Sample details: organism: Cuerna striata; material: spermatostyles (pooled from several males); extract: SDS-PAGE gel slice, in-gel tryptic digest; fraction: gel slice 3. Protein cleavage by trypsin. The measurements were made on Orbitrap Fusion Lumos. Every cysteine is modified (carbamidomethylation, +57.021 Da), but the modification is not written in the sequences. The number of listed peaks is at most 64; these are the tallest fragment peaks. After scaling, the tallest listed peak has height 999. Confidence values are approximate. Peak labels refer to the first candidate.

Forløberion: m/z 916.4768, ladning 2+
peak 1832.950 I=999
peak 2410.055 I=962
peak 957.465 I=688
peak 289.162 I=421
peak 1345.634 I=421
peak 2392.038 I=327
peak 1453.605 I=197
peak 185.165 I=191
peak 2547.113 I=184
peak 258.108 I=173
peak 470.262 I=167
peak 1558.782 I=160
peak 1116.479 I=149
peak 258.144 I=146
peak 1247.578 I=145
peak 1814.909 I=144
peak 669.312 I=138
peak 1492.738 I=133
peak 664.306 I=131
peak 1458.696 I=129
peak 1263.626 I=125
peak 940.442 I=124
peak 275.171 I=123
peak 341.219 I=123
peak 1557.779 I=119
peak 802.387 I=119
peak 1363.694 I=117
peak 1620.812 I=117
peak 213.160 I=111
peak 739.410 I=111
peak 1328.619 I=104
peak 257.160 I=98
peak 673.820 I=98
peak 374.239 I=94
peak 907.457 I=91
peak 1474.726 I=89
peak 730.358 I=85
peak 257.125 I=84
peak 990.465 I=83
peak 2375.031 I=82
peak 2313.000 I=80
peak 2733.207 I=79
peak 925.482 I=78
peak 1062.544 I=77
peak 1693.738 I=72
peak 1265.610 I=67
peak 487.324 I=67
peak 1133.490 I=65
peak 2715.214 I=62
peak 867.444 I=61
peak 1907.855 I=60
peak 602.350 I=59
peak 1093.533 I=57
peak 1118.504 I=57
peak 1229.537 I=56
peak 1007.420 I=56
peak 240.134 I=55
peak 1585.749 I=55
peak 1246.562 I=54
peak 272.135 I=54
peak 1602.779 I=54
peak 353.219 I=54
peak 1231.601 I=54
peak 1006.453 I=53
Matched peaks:
| m/z | ion |
|---|---|
| 275.171 | y2 +QK |
| 374.239 | y3 +V |
| 487.324 | y4 +L |
| 602.350 | y5 +D |
| 739.410 | y6 +H |
| 925.482 | y7 +W |
| 1062.544 | y8 +H |
| 1263.626 | y10 +SN |
| 213.160 | b2 +VI |
| 341.219 | b3 +Q |
| 470.262 | b4 +E |
| 907.457 | b8 |
| 1093.533 | b9 +W |
| 1345.634 | b11 +HD |
| 1458.696 | b12 +L |
| 1557.779 | b13 +V |
| 257.160 | y2-H2O |
| 258.144 | y2-NH3 |
| 1474.726 | y12-NH3 |
| 1602.779 | y13-NH3 |
| 1328.619 | b11-NH3 |
| 664.306 | b11-H2O²⁺ |
| 185.165 | a2 |
| 1558.782 | b13 13C |
Proposed peptides:
1. VIQEVSNHWHDLVQK [confident, 99%]
Explained intensity: 31%; Cleavages seen: 11 of 14; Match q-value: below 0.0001; Precursor neutral mass: 1830.939 Da; Order not shown by the fragments: V1-I2, S6-N7, Q14-K15